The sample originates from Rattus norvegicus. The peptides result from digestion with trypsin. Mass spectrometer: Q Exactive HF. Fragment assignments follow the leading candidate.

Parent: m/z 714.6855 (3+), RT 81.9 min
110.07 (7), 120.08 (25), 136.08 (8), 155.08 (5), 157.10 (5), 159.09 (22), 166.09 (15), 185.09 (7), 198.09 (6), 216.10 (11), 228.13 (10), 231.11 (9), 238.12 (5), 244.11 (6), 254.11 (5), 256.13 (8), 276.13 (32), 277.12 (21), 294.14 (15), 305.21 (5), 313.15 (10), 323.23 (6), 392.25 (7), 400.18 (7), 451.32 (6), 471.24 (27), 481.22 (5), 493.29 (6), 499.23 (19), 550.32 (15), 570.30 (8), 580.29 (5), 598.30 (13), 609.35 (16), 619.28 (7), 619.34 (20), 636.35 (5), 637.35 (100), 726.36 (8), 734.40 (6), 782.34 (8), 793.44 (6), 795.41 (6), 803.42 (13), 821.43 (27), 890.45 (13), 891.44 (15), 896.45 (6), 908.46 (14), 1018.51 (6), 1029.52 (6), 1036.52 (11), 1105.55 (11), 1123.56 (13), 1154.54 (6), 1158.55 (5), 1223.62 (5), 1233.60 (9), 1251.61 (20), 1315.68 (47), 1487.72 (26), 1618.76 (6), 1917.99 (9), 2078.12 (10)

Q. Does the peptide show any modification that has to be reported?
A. Yes. Present: a TMTpro tag on the N-terminus.

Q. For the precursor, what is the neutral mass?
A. 2141.035 Da, the result of (m/z minus 1.00728) times 3.

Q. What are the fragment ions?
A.
  166.09 y1 +F
  294.14 y2 +Q
  891.44 y8
  392.25 b1 +[+304.2071]-S
  493.29 b2 +T
  550.32 b3 +G
  637.35 b4 +S
  734.40 b5 +P
  821.43 b6 +S
  908.46 b7 +S
  1036.52 b8 +Q
  1123.56 b9 +S
  1251.61 b10 +Q
  276.13 y2-18
  277.12 y2-17
  619.34 b4-18
  803.42 b6-18
  890.45 b7-18
  1018.51 b8-18
  1105.55 b9-18
  1233.60 b10-18
  609.35 a4
  793.44 a6
  1223.62 a10
  155.08 internal PG
  157.10 internal SP-28
  185.09 internal SP
  198.09 internal SQ-18
  216.10 internal SQ
  228.13 internal VQ
  238.12 internal PGT-18
  244.11 internal GW
  256.13 internal PGT
  313.15 internal SQP
  400.18 internal PSSQ
  471.24 internal GWVQ
  499.23 internal PGTGW
  598.30 internal PGTGWV
  120.08 imm. F
  159.09 imm. W
  305.21 intact tag

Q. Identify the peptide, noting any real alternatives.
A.
#1 [+304.2071]-STGSPSSQSQPGTGWVQF (prob. 99%)